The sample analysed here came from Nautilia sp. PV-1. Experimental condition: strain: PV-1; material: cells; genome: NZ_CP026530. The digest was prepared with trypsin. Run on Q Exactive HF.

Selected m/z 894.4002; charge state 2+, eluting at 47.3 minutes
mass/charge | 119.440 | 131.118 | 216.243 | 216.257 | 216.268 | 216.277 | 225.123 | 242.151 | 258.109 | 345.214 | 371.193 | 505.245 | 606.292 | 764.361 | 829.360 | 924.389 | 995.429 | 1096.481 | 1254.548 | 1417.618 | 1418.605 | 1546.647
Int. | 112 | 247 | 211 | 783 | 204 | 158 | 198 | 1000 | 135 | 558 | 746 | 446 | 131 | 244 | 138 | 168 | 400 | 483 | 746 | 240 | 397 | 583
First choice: IQEYGTTAC[Carbamidomethyl]SATC[Carbamidomethyl]PTK 99%
Calculated monoisotopic mass: 1786.7866 Da; Bond coverage: 10 of 15; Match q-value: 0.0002; Precursor neutral mass: 1786.786 Da
Annotation:
225.12 → b2-NH3
242.15 → b2
258.11 → internal-QE
345.21 → y3
371.19 → b3
505.25 → y4
606.29 → y5
764.36 → y7
924.39 → y8
995.43 → y9
1096.48 → y10
1254.55 → y12
1417.62 → y13
1546.65 → y14